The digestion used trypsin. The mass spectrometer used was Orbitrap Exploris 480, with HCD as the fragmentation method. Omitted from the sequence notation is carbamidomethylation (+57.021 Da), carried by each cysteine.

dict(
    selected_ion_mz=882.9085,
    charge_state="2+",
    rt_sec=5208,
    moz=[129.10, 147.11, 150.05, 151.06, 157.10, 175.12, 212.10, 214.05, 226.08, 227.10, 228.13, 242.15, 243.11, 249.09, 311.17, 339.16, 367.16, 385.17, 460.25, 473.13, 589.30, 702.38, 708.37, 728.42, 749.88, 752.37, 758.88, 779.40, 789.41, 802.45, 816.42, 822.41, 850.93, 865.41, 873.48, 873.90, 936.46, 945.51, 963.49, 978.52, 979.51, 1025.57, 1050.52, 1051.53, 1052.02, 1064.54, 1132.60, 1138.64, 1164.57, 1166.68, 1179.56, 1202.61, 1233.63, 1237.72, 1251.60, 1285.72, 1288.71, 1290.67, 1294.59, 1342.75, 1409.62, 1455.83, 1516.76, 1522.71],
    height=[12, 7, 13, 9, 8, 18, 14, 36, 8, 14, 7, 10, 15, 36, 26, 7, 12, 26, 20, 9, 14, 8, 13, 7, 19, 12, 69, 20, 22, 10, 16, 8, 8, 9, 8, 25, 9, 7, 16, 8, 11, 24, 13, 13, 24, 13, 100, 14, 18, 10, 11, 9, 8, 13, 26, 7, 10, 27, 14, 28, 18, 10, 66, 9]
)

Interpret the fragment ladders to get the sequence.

Precursor m/z 882.9085 at 2+ works out to 1763.802 Da neutral mass.

y fragments, read from the C-terminus, starting with one water and one proton (19.018):
y1 175.12: +156.10 = R
y 589.30: +414.18 = an unassigned stretch
y 702.38: +113.08 = L/I
y 816.42: +114.04 = N
y 963.49: +147.07 = F
y 1064.54: +101.05 = T
y 1179.56: +115.02 = D
y 1294.59: +115.03 = D
y 1409.62: +115.03 = D
y 1522.71: +113.09 = L/I
From the end of the y ladder to the whole peptide (MH+): 242.10 = a gap, perhaps N + Q

Sequence with mass gaps: (242.10 Da)LDDDTFNL(414.18 Da)R. I and L are not distinguished.

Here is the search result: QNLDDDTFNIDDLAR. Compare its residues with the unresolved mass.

The gap of 242.10 is QN, calculated 242.102.
The gap of 414.18 is DDLA, calculated 414.175.
The peptide's calculated mass is 1763.796 Da.

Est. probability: 0.99
Identified fragments: 175.12: y1 +R, 589.30: y5, 702.38: y6 +I, 816.42: y7 +N, 963.49: y8 +F, 1064.54: y9 +T, 1179.56: y10 +D, 1294.59: y11 +D, 1409.62: y12 +D, 1522.71: y13 +L, 243.11: b2 +QN, 226.08: b2-17, 339.16: b3-17, 873.90: precursor-18^2